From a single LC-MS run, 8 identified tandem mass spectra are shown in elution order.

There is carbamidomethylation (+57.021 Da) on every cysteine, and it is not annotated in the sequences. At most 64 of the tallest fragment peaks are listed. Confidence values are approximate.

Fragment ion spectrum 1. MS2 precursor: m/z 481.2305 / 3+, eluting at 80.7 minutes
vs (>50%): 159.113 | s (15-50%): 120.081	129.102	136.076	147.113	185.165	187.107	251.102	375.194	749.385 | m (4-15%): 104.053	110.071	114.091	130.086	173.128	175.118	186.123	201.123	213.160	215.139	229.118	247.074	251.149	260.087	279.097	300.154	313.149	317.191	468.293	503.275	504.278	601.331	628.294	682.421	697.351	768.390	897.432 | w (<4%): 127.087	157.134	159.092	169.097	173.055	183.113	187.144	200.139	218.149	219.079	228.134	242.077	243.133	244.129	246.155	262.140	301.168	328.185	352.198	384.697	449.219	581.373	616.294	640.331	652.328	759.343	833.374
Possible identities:
1. SVGDSVEAGHWAAR (prob. 0.99)
Explained intensity: 37%
Cleavages seen: 10 of 13
Order taken from the database: S1-V2, D4-V6
Fragment annotation:
immonium H 110.07
immonium W 159.09
a2 159.11
b2-H2O 169.10
y1 175.12
b2 187.11
internal GDS-H2O 242.08
b3 244.13
y2 246.16
internal GDS 260.09
internal VEA 300.15
y3 317.19
y7++ 384.70
y8++ 449.22
y4 503.28
y12++ 628.29
y5 640.33
y6 697.35
y7 768.39
y8 897.43

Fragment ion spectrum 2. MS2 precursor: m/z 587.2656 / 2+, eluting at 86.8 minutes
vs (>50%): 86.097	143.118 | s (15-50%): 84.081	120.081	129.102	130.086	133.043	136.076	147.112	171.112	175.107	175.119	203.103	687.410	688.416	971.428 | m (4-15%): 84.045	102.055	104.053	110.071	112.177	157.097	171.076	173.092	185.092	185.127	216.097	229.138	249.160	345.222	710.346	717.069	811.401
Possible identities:
1. TTCTGVEMFK (prob. 0.90)
Explained intensity: 48%
Cleavages seen: 4 of 9
Order taken from the database: G5-F9
Fragment annotation:
immonium E-H2O 84.05
immonium K-NH3 84.08
immonium E 102.06
immonium M 104.05
immonium F 120.08
y1-H2O 129.10
y1-NH3 130.09
immonium C(cam) 133.04
y1 147.11
a2 175.11
b2-H2O 185.09
b2 203.10
y6 710.35
y7 811.40
y8 971.43

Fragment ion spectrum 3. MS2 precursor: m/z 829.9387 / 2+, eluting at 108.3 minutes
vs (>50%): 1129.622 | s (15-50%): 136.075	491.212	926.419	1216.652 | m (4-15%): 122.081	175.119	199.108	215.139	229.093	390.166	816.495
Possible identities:
1. ITNNSPTDTVQLLSR (prob. 0.90)
Explained intensity: 72%
Cleavages seen: 5 of 14
Order taken from the database: I1-T2, P6-D8, T9-S14
Fragment annotation:
y1 175.12
internal PT 199.11
b2 215.14
internal NN 229.09
y7 816.50
b9-H2O 926.42
y10 1129.62
y11 1216.65

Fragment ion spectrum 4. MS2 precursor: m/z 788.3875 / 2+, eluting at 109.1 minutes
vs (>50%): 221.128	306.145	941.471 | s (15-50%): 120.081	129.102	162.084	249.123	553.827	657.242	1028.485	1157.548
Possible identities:
1. TFGIESPENPDTIR (prob. 0.90)
Explained intensity: 81%
Cleavages seen: 5 of 13
Order taken from the database: T1-F2, P7-R14
Fragment annotation:
immonium F 120.08
a2 221.13
b2 249.12
b3 306.15
y8 941.47
y9 1028.49
y10 1157.55

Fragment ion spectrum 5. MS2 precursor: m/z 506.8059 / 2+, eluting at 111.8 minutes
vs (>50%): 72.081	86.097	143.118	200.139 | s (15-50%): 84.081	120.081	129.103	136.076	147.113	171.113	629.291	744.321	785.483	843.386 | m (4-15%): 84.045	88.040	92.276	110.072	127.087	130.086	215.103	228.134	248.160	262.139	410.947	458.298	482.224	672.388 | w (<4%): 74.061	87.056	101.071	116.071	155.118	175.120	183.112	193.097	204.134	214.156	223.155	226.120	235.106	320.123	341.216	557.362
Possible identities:
1. NLIDVPITK (prob. 0.99)
Explained intensity: 56%
Cleavages seen: 6 of 8
Order taken from the database: N1-L2, P6-I7
Fragment annotation:
immonium V 72.08
immonium T 74.06
immonium K-NH3 84.08
immonium L/I 86.10
a1 87.06
immonium D 88.04
y1-H2O 129.10
y1-NH3 130.09
y1 147.11
a2 200.14
internal DV 215.10
b2 228.13
y2 248.16
b3 341.22
y4 458.30
y5 557.36
y6 672.39
y7 785.48
Likely interfering peptide: GLVDFGYDK, charge 2, m/z 507.25; its peaks: b2 171.11, y2 262.14, y4 482.22, y5 629.29, y6 744.32, y7 843.39

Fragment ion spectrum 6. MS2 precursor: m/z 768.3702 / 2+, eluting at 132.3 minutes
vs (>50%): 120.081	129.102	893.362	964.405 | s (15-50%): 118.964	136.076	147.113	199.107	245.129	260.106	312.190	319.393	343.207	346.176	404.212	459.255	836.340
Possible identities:
1. FPTLLAGGEDMQEK (prob. 0.99)
Explained intensity: 82%
Cleavages seen: 8 of 13
Order taken from the database: F1-P2, G8-M11, Q12-E13
Fragment annotation:
immonium F 120.08
y1-H2O 129.10
y1 147.11
internal PT 199.11
b2 245.13
internal MQ 260.11
internal PTL 312.19
b3 346.18
y3 404.21
b4 459.26
y7 836.34
y8 893.36
y9 964.41

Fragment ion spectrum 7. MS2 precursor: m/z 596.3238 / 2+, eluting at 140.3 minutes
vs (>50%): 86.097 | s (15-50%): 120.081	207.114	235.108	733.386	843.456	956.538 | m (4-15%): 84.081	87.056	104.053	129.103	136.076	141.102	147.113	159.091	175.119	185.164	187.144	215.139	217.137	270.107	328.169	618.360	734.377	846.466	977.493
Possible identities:
1. ITMLDGVLSSR (prob. 0.99)
Explained intensity: 52%
Cleavages seen: 6 of 10
Order taken from the database: I1-T2, G6-L8
Fragment annotation:
immonium L/I 86.10
immonium M 104.05
y1 175.12
a2 187.14
b2 215.14
b3-H2O 328.17
y6 618.36
y7 733.39
b8 843.46
y8 846.47
y9 977.49

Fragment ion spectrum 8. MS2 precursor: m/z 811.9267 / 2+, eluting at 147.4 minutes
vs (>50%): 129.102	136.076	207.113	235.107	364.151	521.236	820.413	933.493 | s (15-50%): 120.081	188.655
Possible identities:
1. YAEIVNLTLGDGTTR (prob. 0.90)
Explained intensity: 69%
Cleavages seen: 4 of 14
Order taken from the database: Y1-A2, I4-N6, T8-R15
Fragment annotation:
immonium Y 136.08
a2 207.11
b2 235.11
b3 364.15
y8 820.41
y9 933.49

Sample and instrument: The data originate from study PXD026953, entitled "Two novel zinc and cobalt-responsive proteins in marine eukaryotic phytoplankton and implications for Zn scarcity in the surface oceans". The study asks how marine diatoms respond at the proteome level to scarce zinc and cobalt, and identifies two Zn/Co responsive proteins (ZCRP-A and ZCRP-B). In this dataset, Thalassiosira pseudonana cultures grown with added zinc (no cobalt) or with a range of added cobalt (no zinc) were analysed by label-free global proteomics. Experimental condition: organism: Thalassiosira pseudonana; strain: CCMP1335; material: whole cells; treatment: zinc added (no cobalt); time: log phase; medium: EDTA-buffered trace metal seawater medium. The digestion used trypsin. Instrument used: Q Exactive.